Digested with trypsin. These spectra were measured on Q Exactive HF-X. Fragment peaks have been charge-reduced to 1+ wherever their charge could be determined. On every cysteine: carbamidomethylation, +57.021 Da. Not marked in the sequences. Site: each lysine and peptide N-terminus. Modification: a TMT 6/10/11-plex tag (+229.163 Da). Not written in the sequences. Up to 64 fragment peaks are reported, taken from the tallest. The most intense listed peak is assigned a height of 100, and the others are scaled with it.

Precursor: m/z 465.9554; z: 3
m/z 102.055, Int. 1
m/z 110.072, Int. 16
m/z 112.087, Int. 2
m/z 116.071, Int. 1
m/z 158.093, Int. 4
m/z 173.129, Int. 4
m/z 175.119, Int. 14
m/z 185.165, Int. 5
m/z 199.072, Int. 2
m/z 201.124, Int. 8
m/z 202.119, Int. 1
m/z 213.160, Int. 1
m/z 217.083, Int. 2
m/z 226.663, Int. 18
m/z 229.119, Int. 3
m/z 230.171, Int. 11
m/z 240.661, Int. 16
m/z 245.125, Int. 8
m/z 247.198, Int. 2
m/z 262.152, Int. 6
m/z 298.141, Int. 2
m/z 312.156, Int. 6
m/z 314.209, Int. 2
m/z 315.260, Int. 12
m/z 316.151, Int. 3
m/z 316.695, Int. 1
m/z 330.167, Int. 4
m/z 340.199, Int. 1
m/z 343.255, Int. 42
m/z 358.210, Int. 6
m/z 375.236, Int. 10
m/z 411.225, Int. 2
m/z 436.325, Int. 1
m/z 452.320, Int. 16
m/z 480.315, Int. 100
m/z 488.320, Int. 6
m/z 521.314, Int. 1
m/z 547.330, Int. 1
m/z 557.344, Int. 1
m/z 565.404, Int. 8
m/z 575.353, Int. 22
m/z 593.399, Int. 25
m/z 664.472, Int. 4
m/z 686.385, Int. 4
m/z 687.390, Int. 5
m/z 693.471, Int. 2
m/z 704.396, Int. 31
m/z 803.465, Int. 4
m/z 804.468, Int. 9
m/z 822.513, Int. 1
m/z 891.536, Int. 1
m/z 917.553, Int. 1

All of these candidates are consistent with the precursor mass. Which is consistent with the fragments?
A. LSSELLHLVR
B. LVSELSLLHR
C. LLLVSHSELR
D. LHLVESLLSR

Option D, LHLVESLLSR. b and y ion matches: 2 for A, 2 for B, 2 for C and 11 for D.

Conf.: 99%
Ions assigned: [(102.055, "immonium E"), (110.072, "immonium H"), (112.087, "immonium R-NH3"), (158.093, "y1-NH3"), (173.129, "SL-CO internal"), (175.119, "y1"), (185.165, "LV-CO internal"), (199.072, "ES-H2O internal"), (201.124, "SL internal"), (213.160, "LV internal"), (217.083, "ES internal"), (229.119, "VE internal"), (230.171, "tag ion"), (240.661, "b2++"), (245.125, "y2-NH3"), (262.152, "y2"), (298.141, "VES-H2O internal"), (312.156, "ESL-H2O internal"), (314.209, "SLL internal"), (315.260, "a1"), (316.151, "VES internal"), (330.167, "ESL internal"), (343.255, "b1"), (358.210, "y3-NH3"), (375.236, "y3"), (452.320, "a2"), (480.315, "b2"), (488.320, "y4"), (557.344, "y5-H2O"), (565.404, "a3"), (575.353, "y5"), (593.399, "b3"), (686.385, "y6-H2O"), (704.396, "y6"), (803.465, "y7")]